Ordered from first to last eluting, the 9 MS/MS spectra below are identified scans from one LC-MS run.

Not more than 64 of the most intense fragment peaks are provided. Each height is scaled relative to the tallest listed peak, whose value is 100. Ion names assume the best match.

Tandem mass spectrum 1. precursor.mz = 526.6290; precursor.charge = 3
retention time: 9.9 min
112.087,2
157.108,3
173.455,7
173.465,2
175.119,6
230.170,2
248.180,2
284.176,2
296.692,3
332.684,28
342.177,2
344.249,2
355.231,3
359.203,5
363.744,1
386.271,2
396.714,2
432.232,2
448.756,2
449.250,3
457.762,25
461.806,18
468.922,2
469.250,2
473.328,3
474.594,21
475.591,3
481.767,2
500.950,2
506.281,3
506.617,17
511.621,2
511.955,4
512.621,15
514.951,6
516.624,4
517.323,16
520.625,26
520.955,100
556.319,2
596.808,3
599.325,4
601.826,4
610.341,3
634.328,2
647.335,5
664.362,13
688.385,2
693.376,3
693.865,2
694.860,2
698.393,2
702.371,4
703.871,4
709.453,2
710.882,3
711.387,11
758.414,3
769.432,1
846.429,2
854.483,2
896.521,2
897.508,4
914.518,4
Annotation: y1 +R 175.119, y3 +PS 359.203, y8 914.518, y8(2+) 457.762, y10(2+) +YD 596.808, b1 +[TMT6plex]-R 386.271, b3 +YD 664.362, b3(2+) 332.684, b4(2+) +Q 396.714, b5(2+) +A 432.232, b6(2+) +V 481.767, b8(2+) +TR 610.341, y1-H2O 157.108, y3-NH3 342.177, y5-NH3 599.325, y6-NH3 698.393, y7-NH3 769.432, y8-H2O(2+) 448.756, y8-NH3(2+) 449.250, b3-NH3 647.335, b5-NH3 846.429, b8-NH3(2+) 601.826, b10-H2O(2+) 693.376, b10-NH3(2+) 693.865, prec-H2O(3+) 520.625, prec-NH3(3+) 520.955, immonium R-NH3 112.087, whole tag 230.170
Suggested sequence: [TMT6plex]-RYDQAVTRPSR (0.99)
Mass error: +0.9 ppm
Source protein: IQ domain-containing protein N (IQCN, Q9H0B3)
Measured neutral mass: 1576.865 Da

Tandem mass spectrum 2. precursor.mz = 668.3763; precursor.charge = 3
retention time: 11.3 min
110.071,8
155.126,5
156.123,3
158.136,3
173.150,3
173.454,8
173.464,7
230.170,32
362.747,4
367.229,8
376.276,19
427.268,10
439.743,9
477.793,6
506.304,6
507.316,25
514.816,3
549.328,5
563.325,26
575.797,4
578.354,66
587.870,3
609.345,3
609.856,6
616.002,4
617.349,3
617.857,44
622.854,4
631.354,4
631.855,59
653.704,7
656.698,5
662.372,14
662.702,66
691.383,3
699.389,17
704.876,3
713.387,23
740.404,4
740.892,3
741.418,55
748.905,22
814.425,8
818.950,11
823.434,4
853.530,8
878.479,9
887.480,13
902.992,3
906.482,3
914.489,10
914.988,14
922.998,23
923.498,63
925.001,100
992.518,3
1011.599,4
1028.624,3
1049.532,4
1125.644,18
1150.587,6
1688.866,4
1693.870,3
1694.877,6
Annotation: y1 +K[TMT6plex] 376.276, y2 +M 507.316, y3 +A 578.354, y4 +Y 741.418, y5 +H 878.479, y5(2+) 439.743, y6 +N 992.518, y7 +G 1049.532, y8 +T 1150.587, y8(2+) 575.797, y10(2+) +K[TMT6plex]E 818.950, b1 +[TMT6plex]-H 367.229, b2(2+) +K[TMT6plex] 362.747, b3 +E 853.530, b3(2+) 427.268, b4(2+) +T 477.793, b5 +G 1011.599, b5(2+) 506.304, b6 +N 1125.644, b6(2+) 563.325, b7(2+) +H 631.855, b8(2+) +Y 713.387, b9(2+) +A 748.905, b10(2+) +M 814.425, b7-H2O(2+) 622.854, b8-NH3(2+) 704.876, prec-H2O(3+) 662.372, prec-NH3(3+) 662.702, immonium H 110.071, whole tag 230.170
Suggested sequence: [TMT6plex]-HK[TMT6plex]ETGNHYAMK[TMT6plex] (0.99)
Mass error: +2.2 ppm
Source protein: cAMP-dependent protein kinase catalytic subunit alpha (PRKACA, P17612)
Measured neutral mass: 2002.107 Da

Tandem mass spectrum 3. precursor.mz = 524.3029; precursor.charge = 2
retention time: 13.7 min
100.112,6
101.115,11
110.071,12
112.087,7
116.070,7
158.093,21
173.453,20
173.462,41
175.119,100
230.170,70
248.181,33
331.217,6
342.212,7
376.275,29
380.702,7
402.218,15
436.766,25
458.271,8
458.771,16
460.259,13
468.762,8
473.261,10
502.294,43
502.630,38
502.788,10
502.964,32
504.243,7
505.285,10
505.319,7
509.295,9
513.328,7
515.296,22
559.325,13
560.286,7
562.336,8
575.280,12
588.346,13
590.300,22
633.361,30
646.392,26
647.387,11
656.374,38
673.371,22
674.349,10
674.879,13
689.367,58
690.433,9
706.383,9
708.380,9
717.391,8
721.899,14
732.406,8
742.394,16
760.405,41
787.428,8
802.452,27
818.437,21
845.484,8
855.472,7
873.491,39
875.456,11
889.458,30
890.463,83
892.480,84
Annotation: y1 +R 175.119, y5 588.346, y6 +E 717.391, b1 +[TMT6plex]-T 331.217, b2 +E 460.259, b3 +V 559.325, b4 +N 673.371, b5 +S 760.405, b6 +L 873.491, y1-NH3 158.093, b5-H2O 742.394, b6-H2O 855.472, a5 732.406, prec-H2O(2+) 515.296, immonium R-NH3 112.087, whole tag 230.170
Suggested sequence: [TMT6plex]-TEVNSLR (0.99)
Mass error: -1.0 ppm
Source protein: Centrosomal protein of 135 kDa (CEP135, Q66GS9)
Measured neutral mass: 1046.591 Da

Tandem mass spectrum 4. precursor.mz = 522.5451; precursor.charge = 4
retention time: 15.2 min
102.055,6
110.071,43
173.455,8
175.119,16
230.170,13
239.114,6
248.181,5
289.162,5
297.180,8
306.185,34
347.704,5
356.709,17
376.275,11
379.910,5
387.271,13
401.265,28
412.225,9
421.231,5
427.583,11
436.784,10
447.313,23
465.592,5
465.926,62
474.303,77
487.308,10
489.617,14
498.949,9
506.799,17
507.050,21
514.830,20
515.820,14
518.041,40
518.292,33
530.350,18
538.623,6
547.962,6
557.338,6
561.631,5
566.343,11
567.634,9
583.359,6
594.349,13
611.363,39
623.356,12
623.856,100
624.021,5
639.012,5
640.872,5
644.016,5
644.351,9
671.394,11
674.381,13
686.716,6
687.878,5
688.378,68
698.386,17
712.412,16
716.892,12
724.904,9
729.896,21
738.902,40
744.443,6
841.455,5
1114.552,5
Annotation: y1 +R 175.119, y3 +LV 387.271, y4 +S 474.303, y5 +H 611.363, y5(2+) 306.185, y6 +T 712.412, y6(2+) 356.709, y7 +E 841.455, y7(2+) 421.231, y10 +GTD 1114.552, b3(2+) +[TMT6plex]-VK[TMT6plex]D 401.265, b4(2+) +A 436.784, b5(2+) +T 487.308, b6(2+) +G 515.820, b7(2+) +T 566.343, b8(2+) +D 623.856, b9(2+) +E 688.378, b10(2+) +T 738.902, b11(3+) +H 538.623, b12(3+) +S 567.634, y5-H2O(2+) 297.180, y6-H2O(2+) 347.704, y7-H2O(2+) 412.225, b7-H2O(2+) 557.338, b10-H2O(2+) 729.896, prec-H2O(4+) 518.041, prec-NH3(4+) 518.292, internal-TH 239.114, immonium E 102.055, immonium H 110.071, whole tag 230.170
Suggested sequence: [TMT6plex]-VK[TMT6plex]DATGTDETHSLVR (0.99)
Mass error: +4.2 ppm
Source protein: Outer dynein arm-docking complex subunit 3 (ODAD3, A5D8V7)
Measured neutral mass: 2086.151 Da

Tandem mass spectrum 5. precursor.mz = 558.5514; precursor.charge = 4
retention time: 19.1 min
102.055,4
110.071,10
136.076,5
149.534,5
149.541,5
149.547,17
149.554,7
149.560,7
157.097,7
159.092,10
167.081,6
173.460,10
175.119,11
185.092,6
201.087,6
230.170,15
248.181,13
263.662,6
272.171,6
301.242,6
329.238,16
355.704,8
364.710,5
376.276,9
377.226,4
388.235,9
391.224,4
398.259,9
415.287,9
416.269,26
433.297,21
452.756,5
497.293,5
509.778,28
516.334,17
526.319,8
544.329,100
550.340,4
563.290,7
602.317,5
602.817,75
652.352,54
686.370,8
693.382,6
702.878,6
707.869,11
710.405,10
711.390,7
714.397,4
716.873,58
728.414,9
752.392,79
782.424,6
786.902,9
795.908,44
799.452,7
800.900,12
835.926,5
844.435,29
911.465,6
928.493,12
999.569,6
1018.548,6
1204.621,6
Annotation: y1 +R 175.119, y4(2+) +NK[TMT6plex]E 388.235, y5(2+) +E 452.756, y6 +N 1018.548, y6(2+) 509.778, y7 +W 1204.621, y7(2+) 602.817, y8(2+) +V 652.352, y9(2+) +E 716.873, y10(2+) +A 752.392, y11(2+) +S 795.908, y12(2+) +P 844.435, y12(3+) 563.290, b1 +[TMT6plex]-V 329.238, b2 +S 416.269, b3 +Q 544.329, b5 +PS 728.414, b6 +A 799.452, b7 +E 928.493, y9-H2O(2+) 707.869, y11-H2O(2+) 786.902, y12-NH3(2+) 835.926, b2-H2O 398.259, b3-H2O 526.319, b5-H2O 710.405, b5-NH3 711.390, b6-NH3 782.424, b7-NH3 911.465, a1 301.242, a3 516.334, internal-PS-CO 157.097, internal-PS-H2O 167.081, internal-PS 185.092, internal-AE 201.087, immonium E 102.055, immonium W 159.092, whole tag 230.170
Suggested sequence: [TMT6plex]-VSQPSAEVWNENK[TMT6plex]ER (0.99)
Mass error: +0.8 ppm
Source protein: Golgi-associated RAB2 interactor protein 3 (GARIN3, Q8TC56)
Measured neutral mass: 2230.176 Da

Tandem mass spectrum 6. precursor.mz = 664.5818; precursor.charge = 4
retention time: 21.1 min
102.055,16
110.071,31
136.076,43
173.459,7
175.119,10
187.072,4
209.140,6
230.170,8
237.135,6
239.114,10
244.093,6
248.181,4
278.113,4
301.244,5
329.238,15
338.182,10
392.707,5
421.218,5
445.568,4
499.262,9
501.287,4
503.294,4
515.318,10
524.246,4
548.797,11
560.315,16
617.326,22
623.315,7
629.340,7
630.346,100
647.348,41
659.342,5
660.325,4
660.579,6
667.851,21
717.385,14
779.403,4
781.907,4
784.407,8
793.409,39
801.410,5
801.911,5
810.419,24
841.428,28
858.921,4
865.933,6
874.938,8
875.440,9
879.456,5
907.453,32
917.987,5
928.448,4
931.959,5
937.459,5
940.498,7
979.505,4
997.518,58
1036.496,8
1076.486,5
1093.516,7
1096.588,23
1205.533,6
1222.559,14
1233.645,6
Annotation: y1 +R 175.119, y4 +NIT 503.294, y5 +G 560.315, y6 +S 647.348, y7 +H 784.407, y7(2+) 392.707, y8 +G 841.428, y8(2+) 421.218, y9 +V 940.498, y10 +G 997.518, y10(2+) 499.262, y11 +V 1096.588, y11(2+) 548.797, y12 +H 1233.645, y12(2+) 617.326, y13(2+) +T 667.851, y13(3+) 445.568, y14(2+) +V 717.385, y15(2+) +E 781.907, y16(2+) +G 810.419, y17(2+) +E 874.938, y18(2+) +N 931.959, b1 +[TMT6plex]-V 329.238, b2 +W 515.318, b3 +D 630.346, b4 +Y 793.409, b5 +N 907.453, b6 +E 1036.496, b7 +G 1093.516, b8 +E 1222.559, y6-H2O 629.340, y10-H2O 979.505, y13-NH3(2+) 659.342, y16-H2O(2+) 801.410, y16-NH3(2+) 801.911, y17-H2O(2+) 865.933, b7-NH3 1076.486, b8-NH3 1205.533, a1 301.244, a5 879.456, prec-NH3(4+) 660.325, internal-EG 187.072, internal-HV-CO 209.140, internal-HV 237.135, internal-TH 239.114, internal-NE 244.093, internal-YN 278.113, internal-VTH 338.182, immonium E 102.055, immonium H 110.071, immonium Y 136.076, whole tag 230.170, prec-NH3(4+) 13C 660.579, y17(2+) 13C 875.440
Suggested sequence: [TMT6plex]-VWDYNEGEVTHVGVGHSGNITR (0.99)
Mass error: -2.2 ppm
Source protein: Cilia- and flagella-associated protein 52 (CFAP52, Q8N1V2)
Measured neutral mass: 2654.298 Da

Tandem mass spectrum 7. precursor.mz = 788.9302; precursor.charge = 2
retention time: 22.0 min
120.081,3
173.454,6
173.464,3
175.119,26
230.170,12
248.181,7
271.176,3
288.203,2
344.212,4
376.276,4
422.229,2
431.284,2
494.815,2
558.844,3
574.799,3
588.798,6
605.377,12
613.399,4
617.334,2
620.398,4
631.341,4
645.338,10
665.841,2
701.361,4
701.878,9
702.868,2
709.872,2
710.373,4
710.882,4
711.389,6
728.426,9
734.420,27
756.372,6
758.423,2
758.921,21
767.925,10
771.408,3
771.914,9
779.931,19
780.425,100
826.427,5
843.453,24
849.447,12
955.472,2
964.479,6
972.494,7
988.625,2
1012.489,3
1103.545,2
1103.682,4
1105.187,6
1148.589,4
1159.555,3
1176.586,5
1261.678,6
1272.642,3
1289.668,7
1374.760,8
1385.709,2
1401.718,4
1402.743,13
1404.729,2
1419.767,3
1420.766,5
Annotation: y1 +R 175.119, y2 +I 288.203, y5 +GFI 605.377, y6 +E 734.420, y7 +D 849.447, y8 +D 964.479, y10(2+) +IR 617.334, b1 +[TMT6plex]-N 344.212, b3 +IR 613.399, b4 +D 728.426, b5 +D 843.453, b5(2+) 422.229, b6 +E 972.494, b8 +GF 1176.586, b8(2+) 588.798, b9 +I 1289.668, b9(2+) 645.338, b10 +I 1402.743, b10(2+) 701.878, y2-NH3 271.176, y9-NH3 1103.545, b5-NH3 826.427, b6-NH3 955.472, b7-NH3 1012.489, b8-NH3 1159.555, b9-NH3 1272.642, a8 1148.589, a9 1261.678, a10 1374.760, prec-H2O(2+) 779.931, prec-NH3(2+) 780.425, immonium F 120.081, whole tag 230.170
Suggested sequence: [TMT6plex]-NIRDDEGFIIR (0.90)
Mass error: -7.2 ppm
Source protein: Unconventional myosin-VI (MYO6, Q9UM54)
Measured neutral mass: 1575.846 Da

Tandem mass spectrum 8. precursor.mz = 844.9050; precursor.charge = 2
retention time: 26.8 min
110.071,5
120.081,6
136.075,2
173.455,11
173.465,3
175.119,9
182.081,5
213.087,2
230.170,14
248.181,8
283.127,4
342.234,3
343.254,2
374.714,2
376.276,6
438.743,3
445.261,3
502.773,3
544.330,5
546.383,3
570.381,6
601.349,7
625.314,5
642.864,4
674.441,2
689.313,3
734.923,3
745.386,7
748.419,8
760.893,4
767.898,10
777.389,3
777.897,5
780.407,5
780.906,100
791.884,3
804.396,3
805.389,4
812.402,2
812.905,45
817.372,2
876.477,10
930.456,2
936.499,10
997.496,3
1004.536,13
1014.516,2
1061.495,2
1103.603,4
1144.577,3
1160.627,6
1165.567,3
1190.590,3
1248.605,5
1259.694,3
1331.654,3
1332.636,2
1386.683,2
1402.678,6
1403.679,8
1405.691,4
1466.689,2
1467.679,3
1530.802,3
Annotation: y1 +R 175.119, y7 936.499, y9 +ND 1165.567, y10-CH4SO 1248.605, b4-CH4SO 689.313, b5-CH4SO 817.372, b6-CH4SO 930.456, b7-CH4SO 1061.495, prec-CH4SO(2+) 812.905, immonium F 120.081, whole tag 230.170
Suggested sequence: [TMT6plex]-M[Oxidation]M[Oxidation]NDQLMFLER (0.90)
Mass error: +1.2 ppm
Measured neutral mass: 1687.795 Da

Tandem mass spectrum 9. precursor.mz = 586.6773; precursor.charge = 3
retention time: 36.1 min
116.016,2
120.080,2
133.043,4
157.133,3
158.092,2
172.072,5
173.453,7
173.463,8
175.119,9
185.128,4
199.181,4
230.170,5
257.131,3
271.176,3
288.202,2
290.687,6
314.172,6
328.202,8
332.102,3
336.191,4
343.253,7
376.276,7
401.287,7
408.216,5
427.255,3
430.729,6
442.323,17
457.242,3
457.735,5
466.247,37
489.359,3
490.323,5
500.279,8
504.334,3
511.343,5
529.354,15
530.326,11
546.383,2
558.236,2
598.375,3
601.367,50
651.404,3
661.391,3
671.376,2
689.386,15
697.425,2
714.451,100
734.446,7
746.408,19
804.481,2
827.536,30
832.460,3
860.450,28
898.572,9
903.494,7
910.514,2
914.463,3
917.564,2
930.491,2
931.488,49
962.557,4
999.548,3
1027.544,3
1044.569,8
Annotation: y1 +R 175.119, y2 +L 288.202, y3 +L 401.287, y4 +E 530.326, y5 +A 601.367, y6 +I 714.451, y7 +I 827.536, y8 +A 898.572, b1 +[TMT6plex]-I 343.253, b2 +V 442.323, b3 +S 529.354, b4 +C[Carbamidomethyl] 689.386, b5 +G 746.408, b6 +N 860.450, b7 +A 931.488, b8 +I 1044.569, y1-NH3 158.092, y2-NH3 271.176, y6-NH3 697.425, b3-H2O 511.343, b4-H2O 671.376, b7-NH3 914.463, b8-NH3 1027.544, a4 661.391, a6 832.460, a7 903.494, internal-AI-CO 157.133, internal-GN 172.072, internal-AI 185.128, internal-IAE 314.172, internal-C[Carbamidomethyl]GN 332.102, internal-IIAE 427.255, immonium C(cam) 133.043, whole tag 230.170
Suggested sequence: [TMT6plex]-IVSC[Carbamidomethyl]GNAIIAELLR (0.99)
Mass error: +1.6 ppm
Source protein: WASH complex subunit 5 (WASHC5, Q12768)
Measured neutral mass: 1757.010 Da

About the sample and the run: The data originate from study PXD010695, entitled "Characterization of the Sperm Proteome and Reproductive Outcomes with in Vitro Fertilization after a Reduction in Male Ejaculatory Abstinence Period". Sample species: Homo sapiens. Peptides were generated by digestion with trypsin. MS instrument: Orbitrap Fusion | fragmentation: HCD.